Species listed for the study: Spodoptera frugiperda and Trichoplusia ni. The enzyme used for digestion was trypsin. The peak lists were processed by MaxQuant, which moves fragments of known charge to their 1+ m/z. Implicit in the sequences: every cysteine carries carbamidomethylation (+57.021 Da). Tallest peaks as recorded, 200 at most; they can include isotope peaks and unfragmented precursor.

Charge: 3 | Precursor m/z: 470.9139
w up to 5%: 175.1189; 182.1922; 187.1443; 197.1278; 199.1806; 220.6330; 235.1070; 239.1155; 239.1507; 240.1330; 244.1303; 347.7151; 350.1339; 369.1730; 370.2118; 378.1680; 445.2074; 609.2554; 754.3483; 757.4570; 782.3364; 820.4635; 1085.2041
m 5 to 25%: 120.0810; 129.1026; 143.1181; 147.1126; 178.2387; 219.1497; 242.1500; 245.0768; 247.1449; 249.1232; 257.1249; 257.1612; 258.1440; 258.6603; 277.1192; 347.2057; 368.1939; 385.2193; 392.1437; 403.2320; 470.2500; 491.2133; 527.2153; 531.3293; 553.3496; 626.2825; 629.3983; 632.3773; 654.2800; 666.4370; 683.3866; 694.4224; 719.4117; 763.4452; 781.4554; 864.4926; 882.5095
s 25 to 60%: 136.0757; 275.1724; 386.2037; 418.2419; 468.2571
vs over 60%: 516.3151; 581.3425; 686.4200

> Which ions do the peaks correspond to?
y1 +K = 147.1126, y2 +Q = 275.1724, y3 +Q = 403.2320, y4 +I = 516.3151, y4++ = 258.6603, y5 +I = 629.3983, y6 +G = 686.4200, y7 +A = 757.4570, b2 +VF = 247.1449, b4 +ED = 491.2133, b5 +Y = 654.2800, b7 +AG = 782.3364, y1-H2O = 129.1026, y2-H2O = 257.1612, y2-NH3 = 258.1440, y3-H2O = 385.2193, y3-NH3 = 386.2037, a2 = 219.1497, a5 = 626.2825, internal-YA = 235.1070, internal-IQ = 242.1500, internal-ED = 245.0768, internal-FE-CO = 249.1232, internal-QQ = 257.1249, internal-FE = 277.1192, internal-DYA = 350.1339, internal-IQQ = 370.2118, internal-FED = 392.1437, F immonium = 120.0810, Y immonium = 136.0757

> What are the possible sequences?
VFEDYAGIIQQK (confidence 99%)

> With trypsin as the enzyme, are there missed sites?
There are none.